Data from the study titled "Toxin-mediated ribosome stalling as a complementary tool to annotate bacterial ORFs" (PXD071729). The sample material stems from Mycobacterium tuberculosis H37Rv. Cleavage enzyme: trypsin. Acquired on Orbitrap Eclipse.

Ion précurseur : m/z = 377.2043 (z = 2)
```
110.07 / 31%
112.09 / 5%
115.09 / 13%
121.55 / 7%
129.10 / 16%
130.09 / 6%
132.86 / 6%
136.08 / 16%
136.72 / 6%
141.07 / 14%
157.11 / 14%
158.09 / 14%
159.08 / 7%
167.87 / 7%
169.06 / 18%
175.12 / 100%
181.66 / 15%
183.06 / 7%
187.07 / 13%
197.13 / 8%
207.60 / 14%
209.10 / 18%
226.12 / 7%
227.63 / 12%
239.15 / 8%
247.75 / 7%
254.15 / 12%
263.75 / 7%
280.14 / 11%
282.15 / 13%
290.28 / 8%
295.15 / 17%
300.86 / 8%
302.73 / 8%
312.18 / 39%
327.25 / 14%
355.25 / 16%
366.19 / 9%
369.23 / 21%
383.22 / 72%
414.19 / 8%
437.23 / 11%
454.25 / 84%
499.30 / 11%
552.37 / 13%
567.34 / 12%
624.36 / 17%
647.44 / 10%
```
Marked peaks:
m/z 175.12: y1
m/z 454.25: y4
m/z 383.22: y3
m/z 312.18: y2
m/z 110.07: H immonium
m/z 209.10: internal-AH
m/z 169.06: b2-H2O
m/z 624.36: y6
m/z 295.15: y2-NH3
m/z 158.09: y1-NH3
m/z 157.11: y1-H2O
m/z 187.07: b2
m/z 282.15: b3-H2O
m/z 227.63: y4++
m/z 567.34: y5
m/z 280.14: internal-AAH
m/z 437.23: y4-NH3
m/z 366.19: y3-NH3
m/z 159.08: a2
m/z 112.09: R-NH3 immonium
Peptide call: EGLAAHR
How sure: very strong
Mods: none; Calculated monoisotopic mass: 752.3929 Da; Mass error: +1.5 ppm; Backbone bonds with an ion: 6 of 6; Source protein: Probable enoyl-CoA hydratase EchA15 (Enoyl hydrase) (Unsaturated acyl-CoA hydratase) (Crotonase) (echA15, I6YA03); Residues: 253-259; Taxon: Mycobacterium tuberculosis; Precursor neutral mass: 752.394 Da